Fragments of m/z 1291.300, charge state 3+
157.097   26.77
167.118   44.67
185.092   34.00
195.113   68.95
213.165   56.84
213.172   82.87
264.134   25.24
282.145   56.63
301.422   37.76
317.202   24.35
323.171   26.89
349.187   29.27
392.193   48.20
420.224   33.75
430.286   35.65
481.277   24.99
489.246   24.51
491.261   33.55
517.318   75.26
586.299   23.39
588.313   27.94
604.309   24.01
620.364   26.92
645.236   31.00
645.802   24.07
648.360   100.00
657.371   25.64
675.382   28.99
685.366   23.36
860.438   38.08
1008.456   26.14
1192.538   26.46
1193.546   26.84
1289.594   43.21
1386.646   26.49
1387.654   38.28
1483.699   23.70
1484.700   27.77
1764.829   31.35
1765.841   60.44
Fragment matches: 264.134 internal-PPS-H2O; 282.145 internal-PPS; 317.202 b1; 323.171 internal-PPQ; 420.224 internal-PPPQ; 430.286 b2; 517.318 b3; 604.309 internal-PPPPQS; 620.364 a4; 645.236 internal-PDTSED; 648.360 b4; 860.438 b6; 1008.456 y8; 1192.538 y10; 1193.546 y10 isotope; 1289.594 y11; 1386.646 y12; 1387.654 b11-H2O; 1483.699 y13; 1484.700 b12-H2O; 1764.829 y16; 1765.841 y16 isotope
Proposed sequence: [+229.1629]-SLSMPDTSEDIPPPPQSVPPSPPPPSPTTYNC[+57.0215]PR
Confidence: 0.90
Alternatives: n/a
Mods: a TMT 6/10/11-plex tag on the N-terminus and carbamidomethylation on C32
Elemental formula: C167[13C]4H264N41[15N]O56S2
Share of listed intensity explained: 55%
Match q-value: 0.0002
Protein's organism: Mus musculus
Measured neutral mass: 3870.878 Da

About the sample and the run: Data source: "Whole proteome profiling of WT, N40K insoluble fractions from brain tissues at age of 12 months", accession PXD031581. Organism: Mus musculus. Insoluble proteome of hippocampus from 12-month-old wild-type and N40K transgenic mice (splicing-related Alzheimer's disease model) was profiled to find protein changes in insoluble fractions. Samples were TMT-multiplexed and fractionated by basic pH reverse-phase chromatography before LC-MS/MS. The protease here was trypsin. Instrument and fragmentation method: Q Exactive HF, HCD.